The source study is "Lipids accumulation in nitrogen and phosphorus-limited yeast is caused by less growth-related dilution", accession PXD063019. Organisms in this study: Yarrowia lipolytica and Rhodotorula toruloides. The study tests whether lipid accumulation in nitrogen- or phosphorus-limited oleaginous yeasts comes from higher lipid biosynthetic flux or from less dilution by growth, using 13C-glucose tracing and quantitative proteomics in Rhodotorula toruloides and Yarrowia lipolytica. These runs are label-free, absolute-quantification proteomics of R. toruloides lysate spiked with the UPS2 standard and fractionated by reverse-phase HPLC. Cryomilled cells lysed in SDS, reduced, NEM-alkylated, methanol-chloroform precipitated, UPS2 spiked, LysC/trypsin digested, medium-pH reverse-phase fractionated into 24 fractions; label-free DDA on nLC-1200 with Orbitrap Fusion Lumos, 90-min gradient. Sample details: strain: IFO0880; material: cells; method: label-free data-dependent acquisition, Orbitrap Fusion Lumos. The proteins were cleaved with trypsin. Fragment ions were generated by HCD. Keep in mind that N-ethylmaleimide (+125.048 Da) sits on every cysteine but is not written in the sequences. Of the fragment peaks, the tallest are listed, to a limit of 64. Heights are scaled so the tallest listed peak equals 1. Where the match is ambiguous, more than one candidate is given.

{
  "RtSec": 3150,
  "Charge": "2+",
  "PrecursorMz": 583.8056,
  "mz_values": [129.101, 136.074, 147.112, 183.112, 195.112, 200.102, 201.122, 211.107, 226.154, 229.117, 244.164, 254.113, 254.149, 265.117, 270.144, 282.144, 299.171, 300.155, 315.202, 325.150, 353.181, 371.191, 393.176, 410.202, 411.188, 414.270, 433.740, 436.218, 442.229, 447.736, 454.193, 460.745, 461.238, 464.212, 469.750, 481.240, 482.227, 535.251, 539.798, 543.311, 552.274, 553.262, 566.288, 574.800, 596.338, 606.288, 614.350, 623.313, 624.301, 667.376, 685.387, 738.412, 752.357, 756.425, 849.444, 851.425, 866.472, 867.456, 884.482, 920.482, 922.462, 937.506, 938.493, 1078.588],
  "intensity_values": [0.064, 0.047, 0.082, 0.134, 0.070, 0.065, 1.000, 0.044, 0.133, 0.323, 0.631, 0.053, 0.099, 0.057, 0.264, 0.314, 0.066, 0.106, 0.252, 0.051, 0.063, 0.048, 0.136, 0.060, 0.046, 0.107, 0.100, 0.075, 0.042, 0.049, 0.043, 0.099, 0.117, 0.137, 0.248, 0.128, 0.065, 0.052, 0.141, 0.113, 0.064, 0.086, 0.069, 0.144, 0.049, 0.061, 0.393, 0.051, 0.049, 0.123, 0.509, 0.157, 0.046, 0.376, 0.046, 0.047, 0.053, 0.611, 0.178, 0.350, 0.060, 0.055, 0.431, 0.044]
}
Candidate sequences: {"DLAQ[Ammonia-loss]AAAEVAPK": "75%"}
Fragment ions: y1-H2O+ = 129.101, y1+ = 147.112, a2+ = 201.122, b2-H2O+ = 211.107, y2-H2O+ = 226.154, b2+ = 229.117, y2+ = 244.164, internal AQ[Ammonia-loss]A = 254.113, b3-H2O+ = 282.144, b3+ = 300.155, y3+ = 315.202, internal AQ[Ammonia-loss]AA = 325.150, internal AAEV = 371.191, b4-H2O+ = 393.176, b4+ = 411.188, y4+ = 414.270, y10-H2O++ = 460.745, y10-NH3++ = 461.238, b5-H2O+ = 464.212, y10++ = 469.750, b5+ = 482.227, b6-H2O+ = 535.251, y5+ = 543.311, b6+ = 553.262, prec-H2O++ = 574.800, y6-H2O+ = 596.338, b7-H2O+ = 606.288, y6+ = 614.350, b7+ = 624.301, y7-H2O+ = 667.376, y7+ = 685.387, y8-H2O+ = 738.412, y8+ = 756.425, y9-H2O+ = 849.444, y9+ = 867.456, y10-H2O+ = 920.482, y10+ = 938.493